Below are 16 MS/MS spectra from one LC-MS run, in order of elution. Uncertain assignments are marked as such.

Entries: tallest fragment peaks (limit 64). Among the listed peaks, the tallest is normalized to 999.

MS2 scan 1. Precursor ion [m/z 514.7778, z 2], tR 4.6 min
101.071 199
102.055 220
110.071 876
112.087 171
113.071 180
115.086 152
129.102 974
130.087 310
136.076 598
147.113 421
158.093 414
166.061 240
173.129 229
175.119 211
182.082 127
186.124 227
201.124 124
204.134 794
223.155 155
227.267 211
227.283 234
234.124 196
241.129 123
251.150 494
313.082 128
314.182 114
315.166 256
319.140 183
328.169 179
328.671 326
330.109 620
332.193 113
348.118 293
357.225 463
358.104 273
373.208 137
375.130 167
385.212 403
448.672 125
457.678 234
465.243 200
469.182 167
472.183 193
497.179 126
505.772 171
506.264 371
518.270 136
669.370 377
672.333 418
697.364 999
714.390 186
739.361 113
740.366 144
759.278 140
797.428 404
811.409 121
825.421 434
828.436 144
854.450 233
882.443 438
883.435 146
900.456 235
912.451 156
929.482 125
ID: VTRPGGEQGK
Certainty: confident
Next best: none found
Error: -0.0 ppm
Explained intensity: 51%
Precursor neutral mass: 1027.541 Da
Termini: one end was not made by the enzyme
Labelled peaks: 697.36 (b_7), 129.10 (y_1-H2O), 204.13 (y_2), 357.23 (b_3), 882.44 (b_9), 825.42 (b_8), 147.11 (y_1), 672.33 (y_7), 797.43 (a_8), 669.37 (a_7), 506.26 (precursor-NH3 2+), 130.09 (y_1-NH3), 315.17 (y_3-NH3), 854.45 (a_9), 173.13 (a_2), 186.12 (y_2-H2O), 102.06 (Imm-E), 465.24 (y_9 2+), 101.07 (Imm-Q), 112.09 (Imm-R-NH3), 505.77 (precursor-H2O 2+), 912.45 (y_9-NH3), 828.44 (y_8), 929.48 (y_9), 201.12 (b_2), 811.41 (y_8-NH3), 314.18 (y_3-H2O), 332.19 (y_3)

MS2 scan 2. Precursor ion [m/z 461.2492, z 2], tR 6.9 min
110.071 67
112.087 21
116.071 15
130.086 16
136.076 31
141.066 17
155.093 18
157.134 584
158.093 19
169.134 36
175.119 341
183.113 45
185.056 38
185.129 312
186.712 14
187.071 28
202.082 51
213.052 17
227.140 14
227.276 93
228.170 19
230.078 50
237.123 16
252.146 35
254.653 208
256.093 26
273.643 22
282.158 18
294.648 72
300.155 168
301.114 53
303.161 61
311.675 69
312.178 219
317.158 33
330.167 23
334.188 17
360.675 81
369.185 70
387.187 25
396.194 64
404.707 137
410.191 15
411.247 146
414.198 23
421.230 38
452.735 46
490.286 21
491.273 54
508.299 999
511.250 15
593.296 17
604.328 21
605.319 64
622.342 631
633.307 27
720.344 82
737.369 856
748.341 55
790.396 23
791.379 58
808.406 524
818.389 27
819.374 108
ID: LADNPVHR
Certainty: confident
Next best: none found
Error: +1.1 ppm
Explained intensity: 86%
Precursor neutral mass: 920.484 Da
Termini: one end was not made by the enzyme
Labelled peaks: 508.30 (y_4), 737.37 (y_6), 622.34 (y_5), 157.13 (a_2), 808.41 (y_7), 175.12 (y_1), 185.13 (b_2), 312.18 (y_2), 254.65 (y_4 2+), 300.16 (b_3), 411.25 (y_3), 404.71 (y_7 2+), 720.34 (y_6-NH3), 360.68 (y_6-NH3 2+), 369.19 (y_6 2+), 311.68 (y_5 2+), 110.07 (Imm-H), 605.32 (y_5-NH3), 303.16 (y_5-NH3 2+), 791.38 (y_7-NH3), 491.27 (y_4-NH3), 301.11 (ADN internal), 202.08 (DN-CO internal), 230.08 (DN internal), 452.74 (precursor-NH3 2+), 187.07 (AD internal), 414.20 (b_4), 790.40 (y_7-H2O), 490.29 (y_4-H2O), 112.09 (Imm-R-NH3), 158.09 (y_1-NH3), 593.30 (b_6-NH3), 334.19 (PVH internal), 511.25 (b_5)

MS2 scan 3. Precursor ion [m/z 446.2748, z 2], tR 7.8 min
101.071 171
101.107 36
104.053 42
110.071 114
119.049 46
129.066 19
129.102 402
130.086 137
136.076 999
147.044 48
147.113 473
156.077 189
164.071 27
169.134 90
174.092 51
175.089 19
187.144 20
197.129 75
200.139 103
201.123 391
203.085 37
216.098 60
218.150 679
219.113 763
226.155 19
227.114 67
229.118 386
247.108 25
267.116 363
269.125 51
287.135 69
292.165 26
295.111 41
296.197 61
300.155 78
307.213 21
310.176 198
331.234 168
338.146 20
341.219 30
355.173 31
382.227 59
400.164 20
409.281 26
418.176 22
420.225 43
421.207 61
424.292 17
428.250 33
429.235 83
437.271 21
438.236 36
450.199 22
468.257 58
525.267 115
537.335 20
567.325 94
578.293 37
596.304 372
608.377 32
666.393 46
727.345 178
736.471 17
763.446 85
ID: KPVVLQAH
Certainty: probable
Next best: none found
Error: +1.4 ppm
Explained intensity: 13%
Precursor neutral mass: 890.535 Da
Termini: one end was not made by the enzyme
Labelled peaks: 156.08 (y_1), 101.07 (Imm-Q), 110.07 (Imm-H), 567.33 (y_5), 763.45 (y_7), 227.11 (y_2), 382.23 (y_7 2+), 468.26 (y_4), 666.39 (y_6), 101.11 (a_1), 355.17 (y_3), 307.21 (b_3-H2O), 437.27 (precursor-H2O 2+), 338.15 (y_3-NH3), 226.16 (b_2), 424.29 (b_4), 736.47 (b_7)

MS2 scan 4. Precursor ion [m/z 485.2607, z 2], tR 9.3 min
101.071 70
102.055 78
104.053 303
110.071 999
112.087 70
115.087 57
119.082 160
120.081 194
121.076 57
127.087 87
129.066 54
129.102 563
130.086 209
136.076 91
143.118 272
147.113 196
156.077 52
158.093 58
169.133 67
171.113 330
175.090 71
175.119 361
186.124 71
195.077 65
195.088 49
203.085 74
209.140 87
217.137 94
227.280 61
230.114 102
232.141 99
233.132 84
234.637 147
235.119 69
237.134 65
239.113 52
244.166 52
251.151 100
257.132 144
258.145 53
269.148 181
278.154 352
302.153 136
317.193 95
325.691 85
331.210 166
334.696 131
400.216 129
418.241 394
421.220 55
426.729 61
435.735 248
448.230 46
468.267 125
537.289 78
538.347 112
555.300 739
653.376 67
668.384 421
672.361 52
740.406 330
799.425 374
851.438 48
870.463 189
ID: TQSDLLHR
Certainty: likely
Next best: none found
Precursor neutral mass: 968.507 Da
Labelled peaks: 110.07 (Imm-H), 175.12 (y_1), 740.41 (y_6), 538.35 (y_4), 230.11 (b_2), 101.07 (Imm-Q), 112.09 (Imm-R-NH3), 653.38 (y_5), 158.09 (y_1-NH3), 851.44 (y_7-NH3)

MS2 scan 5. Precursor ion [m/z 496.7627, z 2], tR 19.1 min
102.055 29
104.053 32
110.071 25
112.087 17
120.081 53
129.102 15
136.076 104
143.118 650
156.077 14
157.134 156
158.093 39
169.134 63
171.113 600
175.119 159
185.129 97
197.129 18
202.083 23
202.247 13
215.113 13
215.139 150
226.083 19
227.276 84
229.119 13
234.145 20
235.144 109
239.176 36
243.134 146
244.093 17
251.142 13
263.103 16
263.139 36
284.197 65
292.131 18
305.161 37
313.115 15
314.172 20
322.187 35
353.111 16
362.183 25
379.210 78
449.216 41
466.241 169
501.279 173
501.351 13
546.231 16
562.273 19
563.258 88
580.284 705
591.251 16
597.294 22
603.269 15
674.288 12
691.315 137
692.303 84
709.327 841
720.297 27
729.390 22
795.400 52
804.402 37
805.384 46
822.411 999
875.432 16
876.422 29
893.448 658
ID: VALENSGFR
Certainty: confident
Next best: none found
Error: +2.2 ppm
Explained intensity: 86%
Precursor neutral mass: 991.511 Da
Termini: one end was not made by the enzyme
Labelled peaks: 822.41 (y_7), 709.33 (y_6), 580.28 (y_5), 893.45 (y_8), 143.12 (a_2), 171.11 (b_2), 466.24 (y_4), 175.12 (y_1), 157.13 (AL-CO internal), 215.14 (LE-CO internal), 243.13 (LE internal), 691.32 (y_6-H2O), 185.13 (AL internal), 563.26 (y_5-NH3), 692.30 (y_6-NH3), 379.21 (y_3), 284.20 (b_3), 120.08 (Imm-F), 805.38 (y_7-NH3), 449.22 (y_4-NH3), 158.09 (y_1-NH3), 804.40 (y_7-H2O), 305.16 (y_2-NH3), 322.19 (y_2), 876.42 (y_8-NH3), 102.06 (Imm-E), 362.18 (y_3-NH3), 202.08 (NS internal), 597.29 (b_6-NH3), 314.17 (ALE internal), 562.27 (y_5-H2O), 226.08 (EN-H2O internal), 292.13 (SGF internal), 112.09 (Imm-R-NH3), 244.09 (EN internal), 875.43 (y_8-H2O)

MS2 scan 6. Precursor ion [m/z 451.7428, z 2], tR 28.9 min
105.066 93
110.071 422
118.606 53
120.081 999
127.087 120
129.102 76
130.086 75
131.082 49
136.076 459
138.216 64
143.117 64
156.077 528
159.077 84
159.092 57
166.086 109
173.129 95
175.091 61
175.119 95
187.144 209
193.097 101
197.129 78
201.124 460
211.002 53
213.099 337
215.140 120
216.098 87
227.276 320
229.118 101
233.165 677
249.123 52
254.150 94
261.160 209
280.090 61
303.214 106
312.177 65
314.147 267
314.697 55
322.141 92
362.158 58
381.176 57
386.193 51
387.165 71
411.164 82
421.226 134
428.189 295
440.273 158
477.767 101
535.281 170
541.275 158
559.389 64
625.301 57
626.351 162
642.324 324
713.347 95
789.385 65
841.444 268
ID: LFTLNTGH
Certainty: confident
Next best: none found
Error: +5.8 ppm
Explained intensity: 55%
Precursor neutral mass: 901.471 Da
Termini: one end was not made by the enzyme
Labelled peaks: 120.08 (Imm-F), 233.17 (a_2), 156.08 (y_1), 110.07 (Imm-H), 213.10 (y_2), 642.32 (y_6), 428.19 (y_4), 314.15 (y_3), 261.16 (b_2), 187.14 (TL-CO internal), 541.28 (y_5), 215.14 (TL internal), 216.10 (NT internal), 159.08 (TG internal), 411.16 (y_4-NH3), 197.13 (TL-H2O internal), 789.39 (y_7), 625.30 (y_6-NH3), 249.12 (FT internal), 386.19 (y_7-H2O 2+), 131.08 (TG-CO internal)

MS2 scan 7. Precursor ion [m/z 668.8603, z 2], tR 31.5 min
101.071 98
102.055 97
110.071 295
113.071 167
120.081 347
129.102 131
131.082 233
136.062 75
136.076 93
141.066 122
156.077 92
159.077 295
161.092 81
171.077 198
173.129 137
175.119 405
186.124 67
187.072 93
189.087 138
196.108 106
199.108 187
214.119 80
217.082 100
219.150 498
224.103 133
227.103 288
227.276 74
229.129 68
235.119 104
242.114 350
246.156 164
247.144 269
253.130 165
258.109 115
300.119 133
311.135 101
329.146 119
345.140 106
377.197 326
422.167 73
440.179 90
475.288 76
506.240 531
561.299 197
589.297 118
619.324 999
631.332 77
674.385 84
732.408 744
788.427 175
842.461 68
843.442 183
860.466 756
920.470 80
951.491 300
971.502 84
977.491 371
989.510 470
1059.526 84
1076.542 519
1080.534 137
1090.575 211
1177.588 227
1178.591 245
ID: FVIGGTSAETNLK
Certainty: probable
Next best: none found
Error: +2.0 ppm
Explained intensity: 15%
Precursor neutral mass: 1335.706 Da
Termini: one end was not made by the enzyme
Labelled peaks: 219.15 (a_2), 977.49 (y_10), 120.08 (Imm-F), 247.14 (b_2), 1090.58 (y_11), 129.10 (y_1-H2O), 102.06 (Imm-E), 920.47 (y_9), 475.29 (y_4)

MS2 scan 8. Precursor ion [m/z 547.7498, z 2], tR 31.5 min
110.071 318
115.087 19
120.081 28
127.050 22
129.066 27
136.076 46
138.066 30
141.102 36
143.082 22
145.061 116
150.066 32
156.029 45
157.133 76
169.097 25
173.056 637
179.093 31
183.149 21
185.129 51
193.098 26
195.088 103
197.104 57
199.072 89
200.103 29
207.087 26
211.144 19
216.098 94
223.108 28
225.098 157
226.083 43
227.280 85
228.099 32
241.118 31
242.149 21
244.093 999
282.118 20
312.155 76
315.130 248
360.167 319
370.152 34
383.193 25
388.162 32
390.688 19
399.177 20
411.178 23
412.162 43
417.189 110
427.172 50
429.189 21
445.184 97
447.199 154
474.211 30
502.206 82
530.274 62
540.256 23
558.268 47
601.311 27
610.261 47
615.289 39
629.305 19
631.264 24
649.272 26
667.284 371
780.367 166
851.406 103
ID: DGAALGYSHGF
Certainty: confident
Next best: none found
Error: +2.0 ppm
Explained intensity: 79%
Precursor neutral mass: 1093.485 Da
Termini: one end was not made by the enzyme
Labelled peaks: 244.09 (b_3), 173.06 (b_2), 667.28 (y_6), 360.17 (y_3), 110.07 (Imm-H), 315.13 (b_4), 780.37 (y_7), 225.10 (SH internal), 447.20 (y_4), 145.06 (a_2), 195.09 (HG internal), 851.41 (y_8), 445.18 (GYSH internal), 216.10 (a_3), 157.13 (AL-CO internal), 197.10 (SH-CO internal), 185.13 (AL internal), 610.26 (y_5), 136.08 (Imm-Y), 226.08 (b_3-H2O), 370.15 (YSH-H2O internal), 388.16 (YSH internal), 200.10 (GAA internal), 223.11 (y_2), 120.08 (Imm-F), 129.07 (GA internal), 649.27 (y_6-H2O), 207.09 (SH-H2O internal), 143.08 (AA internal), 242.15 (ALG internal), 429.19 (y_4-H2O), 282.12 (SHG internal), 115.09 (AA-CO internal), 390.69 (y_7 2+)

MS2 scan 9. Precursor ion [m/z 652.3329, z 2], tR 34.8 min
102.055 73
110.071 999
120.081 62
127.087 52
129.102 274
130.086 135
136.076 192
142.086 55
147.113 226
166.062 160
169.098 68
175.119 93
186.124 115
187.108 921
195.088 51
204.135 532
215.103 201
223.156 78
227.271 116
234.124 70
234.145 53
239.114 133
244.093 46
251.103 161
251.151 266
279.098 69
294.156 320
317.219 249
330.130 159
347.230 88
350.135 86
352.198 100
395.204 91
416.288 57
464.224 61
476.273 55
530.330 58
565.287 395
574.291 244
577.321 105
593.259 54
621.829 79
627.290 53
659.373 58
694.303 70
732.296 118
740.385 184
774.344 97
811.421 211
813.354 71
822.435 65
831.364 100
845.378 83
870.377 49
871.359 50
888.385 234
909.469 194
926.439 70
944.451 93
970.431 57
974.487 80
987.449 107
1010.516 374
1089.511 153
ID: [Carbamyl]-IHTSYENVLGK
Certainty: probable
Next best: none found
Error: -4.3 ppm
Explained intensity: 66%
Precursor neutral mass: 1302.651 Da
Labelled peaks: 110.07 (Imm-H), 187.11 (y_2-NH3), 204.14 (y_2), 565.29 (y_10-H2O 2+), 1010.52 (y_9), 294.16 (b_2), 129.10 (a_1), 317.22 (y_3), 574.29 (y_10 2+), 888.39 (b_7), 147.11 (y_1), 909.47 (y_8), 136.08 (Imm-Y), 251.10 (SY internal), 130.09 (y_1-NH3), 239.11 (HT internal), 186.12 (y_2-H2O), 987.45 (b_8), 774.34 (b_6), 395.20 (b_3), 102.06 (Imm-E), 822.44 (y_7), 464.22 (b_4-H2O), 659.37 (y_6), 530.33 (y_5), 970.43 (b_8-NH3), 416.29 (y_4), 627.29 (b_5-H2O), 871.36 (b_7-NH3), 870.38 (b_7-H2O), 244.09 (EN internal)

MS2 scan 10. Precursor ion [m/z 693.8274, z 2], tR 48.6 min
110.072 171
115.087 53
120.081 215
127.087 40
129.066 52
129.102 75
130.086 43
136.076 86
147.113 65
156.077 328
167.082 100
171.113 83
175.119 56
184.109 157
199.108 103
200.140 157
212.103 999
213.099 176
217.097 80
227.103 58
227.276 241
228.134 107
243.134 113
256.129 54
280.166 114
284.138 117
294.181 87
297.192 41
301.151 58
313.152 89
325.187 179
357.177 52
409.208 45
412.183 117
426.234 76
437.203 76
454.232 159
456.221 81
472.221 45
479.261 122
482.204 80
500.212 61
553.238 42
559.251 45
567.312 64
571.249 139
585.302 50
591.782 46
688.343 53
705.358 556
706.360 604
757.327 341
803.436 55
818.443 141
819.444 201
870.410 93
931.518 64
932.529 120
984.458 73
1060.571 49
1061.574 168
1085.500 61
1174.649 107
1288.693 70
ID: FGPTNIWDTAAGH
Certainty: confident
Next best: none found
Error: +2.8 ppm
Explained intensity: 27%
Precursor neutral mass: 1385.640 Da
Termini: one end was not made by the enzyme
Labelled peaks: 757.33 (y_7), 156.08 (y_1), 120.08 (Imm-F), 213.10 (y_2), 110.07 (Imm-H), 571.25 (y_6), 284.14 (y_3), 870.41 (y_8), 313.15 (PTN internal), 456.22 (y_5), 426.23 (PTNI internal), 984.46 (y_9), 1085.50 (y_10), 500.21 (b_5-NH3), 301.15 (TAAG internal), 256.13 (GPT internal), 591.78 (y_11 2+), 553.24 (y_6-H2O)

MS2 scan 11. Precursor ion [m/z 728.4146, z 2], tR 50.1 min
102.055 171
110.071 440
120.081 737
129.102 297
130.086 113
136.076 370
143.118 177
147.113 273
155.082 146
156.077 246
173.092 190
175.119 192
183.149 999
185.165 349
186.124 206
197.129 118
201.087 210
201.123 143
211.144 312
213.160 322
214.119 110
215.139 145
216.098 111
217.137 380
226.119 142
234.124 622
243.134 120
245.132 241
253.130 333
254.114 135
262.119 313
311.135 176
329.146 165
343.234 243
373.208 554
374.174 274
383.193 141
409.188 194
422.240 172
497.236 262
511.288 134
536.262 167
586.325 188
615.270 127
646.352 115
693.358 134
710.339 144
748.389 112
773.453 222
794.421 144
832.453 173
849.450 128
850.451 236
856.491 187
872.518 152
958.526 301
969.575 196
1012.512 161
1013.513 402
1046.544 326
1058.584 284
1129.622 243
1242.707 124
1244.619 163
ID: MLEILTAQNVPVK
Certainty: likely
Next best: none found
Precursor neutral mass: 1454.815 Da
Labelled peaks: 217.14 (a_2), 129.10 (y_1-H2O), 374.17 (b_3), 147.11 (y_1), 343.23 (y_3), 245.13 (b_2), 969.58 (y_9), 856.49 (y_8), 102.06 (Imm-E), 130.09 (y_1-NH3)

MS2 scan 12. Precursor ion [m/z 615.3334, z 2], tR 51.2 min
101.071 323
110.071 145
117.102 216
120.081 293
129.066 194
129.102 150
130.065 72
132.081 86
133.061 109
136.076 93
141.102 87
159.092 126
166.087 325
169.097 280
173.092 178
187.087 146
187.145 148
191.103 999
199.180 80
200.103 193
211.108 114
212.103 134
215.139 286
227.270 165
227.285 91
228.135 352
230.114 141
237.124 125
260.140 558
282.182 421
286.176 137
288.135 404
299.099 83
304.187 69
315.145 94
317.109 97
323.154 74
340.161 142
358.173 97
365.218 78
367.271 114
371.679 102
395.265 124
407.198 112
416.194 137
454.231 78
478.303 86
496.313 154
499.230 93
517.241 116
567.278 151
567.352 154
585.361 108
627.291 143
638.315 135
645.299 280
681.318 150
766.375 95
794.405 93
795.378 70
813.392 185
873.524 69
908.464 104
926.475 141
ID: TWQTQPALLTA
Certainty: confident
Next best: none found
Error: +5.7 ppm
Explained intensity: 48%
Precursor neutral mass: 1228.652 Da
Termini: one end was not made by the enzyme
Labelled peaks: 191.10 (y_2), 260.14 (a_2), 282.18 (PAL internal), 288.14 (b_2), 101.07 (Imm-Q), 645.30 (b_5), 813.39 (b_7), 173.09 (y_2-H2O), 496.31 (PALLT internal), 567.35 (y_6-H2O), 627.29 (b_5-H2O), 340.16 (QTQ-H2O internal), 926.48 (b_8), 416.19 (b_3), 286.18 (y_3-H2O), 159.09 (Imm-W), 395.27 (PALL internal), 517.24 (b_4), 585.36 (y_6), 908.46 (b_8-H2O), 358.17 (QTQ internal), 499.23 (b_4-H2O), 795.38 (b_7-H2O), 304.19 (y_3)

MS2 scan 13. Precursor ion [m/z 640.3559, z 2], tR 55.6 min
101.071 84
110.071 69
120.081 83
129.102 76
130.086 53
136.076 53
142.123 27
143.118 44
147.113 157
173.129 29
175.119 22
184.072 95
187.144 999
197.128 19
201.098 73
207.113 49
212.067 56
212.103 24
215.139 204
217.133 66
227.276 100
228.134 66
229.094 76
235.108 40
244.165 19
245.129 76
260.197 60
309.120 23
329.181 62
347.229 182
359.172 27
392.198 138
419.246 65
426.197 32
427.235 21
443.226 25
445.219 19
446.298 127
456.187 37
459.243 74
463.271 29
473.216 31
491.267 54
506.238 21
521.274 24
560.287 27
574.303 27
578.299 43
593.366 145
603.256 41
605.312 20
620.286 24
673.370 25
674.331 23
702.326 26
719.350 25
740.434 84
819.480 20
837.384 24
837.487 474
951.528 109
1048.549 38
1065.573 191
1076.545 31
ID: TLNNPFFVSLK
Certainty: confident
Next best: none found
Error: +0.0 ppm
Explained intensity: 76%
Precursor neutral mass: 1278.697 Da
Termini: one end was not made by the enzyme
Labelled peaks: 187.14 (a_2), 837.49 (y_7), 215.14 (b_2), 1065.57 (y_9), 347.23 (y_3), 147.11 (y_1), 593.37 (y_5), 392.20 (PFF internal), 446.30 (y_4), 951.53 (y_8), 740.43 (y_6), 120.08 (Imm-F), 129.10 (y_1-H2O), 245.13 (PF internal), 229.09 (NN internal), 201.10 (NN-CO internal), 217.13 (PF-CO internal), 228.13 (LN internal), 419.25 (y_7 2+), 329.18 (b_3), 260.20 (y_2), 491.27 (PFFV internal), 130.09 (y_1-NH3), 578.30 (PFFVS internal), 1048.55 (y_9-NH3), 426.20 (b_4-NH3), 473.22 (NNPF internal), 359.17 (NPF internal), 443.23 (b_4), 212.10 (NP internal), 506.24 (NPFF internal), 819.48 (y_7-H2O), 197.13 (b_2-H2O)

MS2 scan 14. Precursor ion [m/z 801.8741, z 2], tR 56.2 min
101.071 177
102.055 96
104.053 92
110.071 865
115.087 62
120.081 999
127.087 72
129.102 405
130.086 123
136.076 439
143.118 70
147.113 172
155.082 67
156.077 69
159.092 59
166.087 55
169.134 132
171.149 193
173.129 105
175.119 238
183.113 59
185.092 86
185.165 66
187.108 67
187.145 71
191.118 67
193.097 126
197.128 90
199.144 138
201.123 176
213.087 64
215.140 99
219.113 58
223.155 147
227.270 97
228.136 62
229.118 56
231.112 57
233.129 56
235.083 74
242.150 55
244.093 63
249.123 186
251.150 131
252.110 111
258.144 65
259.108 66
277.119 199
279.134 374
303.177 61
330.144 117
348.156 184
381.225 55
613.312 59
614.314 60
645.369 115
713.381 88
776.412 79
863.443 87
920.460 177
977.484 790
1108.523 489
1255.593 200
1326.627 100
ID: EFAFMGGSMGSVVGAR
Certainty: confident
Next best: none found
Error: +0.4 ppm
Explained intensity: 48%
Precursor neutral mass: 1601.734 Da
Termini: one end was not made by the enzyme
Labelled peaks: 120.08 (Imm-F), 977.48 (y_11), 1108.52 (y_12), 175.12 (y_1), 1255.59 (y_13), 277.12 (b_2), 171.15 (VV-CO internal), 249.12 (a_2), 348.16 (b_3), 920.46 (y_10), 199.14 (VV internal), 330.14 (b_3-H2O), 645.37 (y_7), 1326.63 (y_14), 102.06 (a_1), 104.05 (Imm-M), 863.44 (y_9), 776.41 (y_8), 191.12 (FA-CO internal), 187.11 (SV internal), 259.11 (b_2-H2O), 228.14 (VGA internal), 303.18 (y_3), 219.11 (FA internal)

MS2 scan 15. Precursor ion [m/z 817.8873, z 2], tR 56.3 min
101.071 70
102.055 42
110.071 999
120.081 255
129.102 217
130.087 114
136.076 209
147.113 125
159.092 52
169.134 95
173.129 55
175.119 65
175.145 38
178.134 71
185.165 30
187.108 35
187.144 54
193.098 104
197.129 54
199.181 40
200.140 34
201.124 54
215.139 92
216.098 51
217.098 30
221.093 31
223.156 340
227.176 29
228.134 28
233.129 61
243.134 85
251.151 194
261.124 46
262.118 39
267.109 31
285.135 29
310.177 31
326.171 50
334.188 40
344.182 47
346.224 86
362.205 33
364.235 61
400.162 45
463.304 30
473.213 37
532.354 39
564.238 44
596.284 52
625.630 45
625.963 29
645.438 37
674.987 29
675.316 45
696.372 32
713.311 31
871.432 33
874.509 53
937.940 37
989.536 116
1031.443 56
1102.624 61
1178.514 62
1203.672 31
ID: IETLFTNDLDHGPY
Certainty: likely
Next best: none found
Precursor neutral mass: 1633.760 Da
Labelled peaks: 110.07 (Imm-H), 120.08 (Imm-F), 136.08 (Imm-Y), 215.14 (a_2), 243.13 (b_2), 1178.51 (y_10), 1031.44 (y_9), 326.17 (b_3-H2O), 344.18 (b_3), 261.12 (y_2-H2O), 102.06 (Imm-E), 473.21 (y_4), 362.21 (TLF internal)

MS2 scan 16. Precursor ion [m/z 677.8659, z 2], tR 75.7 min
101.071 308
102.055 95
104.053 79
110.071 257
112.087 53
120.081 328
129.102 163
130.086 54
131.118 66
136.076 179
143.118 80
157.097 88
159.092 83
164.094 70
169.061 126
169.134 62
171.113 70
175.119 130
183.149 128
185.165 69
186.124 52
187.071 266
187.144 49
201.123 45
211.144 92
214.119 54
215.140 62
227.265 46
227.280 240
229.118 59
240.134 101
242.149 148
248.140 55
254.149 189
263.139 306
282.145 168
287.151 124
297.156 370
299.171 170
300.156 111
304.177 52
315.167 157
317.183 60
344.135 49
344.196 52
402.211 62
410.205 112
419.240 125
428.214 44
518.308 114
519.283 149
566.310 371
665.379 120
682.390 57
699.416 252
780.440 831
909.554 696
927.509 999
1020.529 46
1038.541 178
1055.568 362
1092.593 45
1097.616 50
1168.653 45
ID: EGLQFTLFRPF
Certainty: confident
Next best: none found
Error: +6.7 ppm
Explained intensity: 57%
Precursor neutral mass: 1353.717 Da
Termini: one end was not made by the enzyme
Labelled peaks: 927.51 (y_7), 780.44 (y_6), 566.31 (y_4), 1055.57 (y_8), 120.08 (Imm-F), 101.07 (Imm-Q), 263.14 (y_2), 187.07 (b_2), 1038.54 (y_8-NH3), 299.17 (GLQ internal), 282.15 (b_3-H2O), 519.28 (y_8-H2O 2+), 242.15 (LQ internal), 169.06 (b_2-H2O), 419.24 (y_3), 518.31 (TLFR internal), 410.21 (b_4-H2O), 300.16 (b_3), 102.06 (a_1), 143.12 (GL-CO internal), 171.11 (GL internal), 215.14 (TL internal), 402.21 (y_3-NH3), 112.09 (Imm-R-NH3), 304.18 (FR internal), 187.14 (TL-CO internal), 1168.65 (y_9), 1092.59 (b_9), 428.21 (b_4)

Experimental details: The protease used was trypsin. How were the ions fragmented? By HCD.